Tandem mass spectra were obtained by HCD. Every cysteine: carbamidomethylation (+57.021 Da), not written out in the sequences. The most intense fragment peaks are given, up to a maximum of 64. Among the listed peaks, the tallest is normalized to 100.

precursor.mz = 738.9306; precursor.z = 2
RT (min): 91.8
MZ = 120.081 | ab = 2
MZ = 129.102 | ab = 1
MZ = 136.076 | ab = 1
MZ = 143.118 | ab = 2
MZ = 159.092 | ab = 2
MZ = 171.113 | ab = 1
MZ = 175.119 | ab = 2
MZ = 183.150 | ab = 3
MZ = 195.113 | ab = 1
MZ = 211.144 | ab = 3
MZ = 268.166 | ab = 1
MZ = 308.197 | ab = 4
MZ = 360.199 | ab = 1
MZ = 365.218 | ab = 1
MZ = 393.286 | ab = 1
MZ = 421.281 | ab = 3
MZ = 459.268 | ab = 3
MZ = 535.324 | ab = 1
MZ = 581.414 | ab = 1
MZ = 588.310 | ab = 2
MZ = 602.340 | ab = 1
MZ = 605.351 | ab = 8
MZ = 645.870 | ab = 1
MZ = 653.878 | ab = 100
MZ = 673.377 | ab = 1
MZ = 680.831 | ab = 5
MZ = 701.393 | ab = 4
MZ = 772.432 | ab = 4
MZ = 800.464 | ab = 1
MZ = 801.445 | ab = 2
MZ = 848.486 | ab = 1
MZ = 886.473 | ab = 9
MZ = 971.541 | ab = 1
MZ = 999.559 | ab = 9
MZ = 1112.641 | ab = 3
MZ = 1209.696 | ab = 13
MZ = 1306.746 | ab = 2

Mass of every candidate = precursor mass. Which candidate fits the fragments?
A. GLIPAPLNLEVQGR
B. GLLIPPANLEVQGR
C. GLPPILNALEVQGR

Result: C, GLPPILNALEVQGR. Number of matched b and y ions: 8 for A, 9 for B and 16 for C.

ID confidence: secure
Peak identities: 143.12 [a2], 171.11 [b2], 175.12 [y1], 183.15 [int. LP-CO], 195.11 [int. PP], 211.14 [int. LP], 268.17 [b3], 308.20 [int. LPP], 360.20 [y3], 365.22 [b4], 421.28 [int. LPPI], 459.27 [y4], 535.32 [int. PPILN], 588.31 [y5], 605.35 [y11^2+], 653.88 [y12^2+], 701.39 [y6], 772.43 [y7], 886.47 [y8], 999.56 [y9], 1112.64 [y10], 1209.70 [y11], 1306.75 [y12]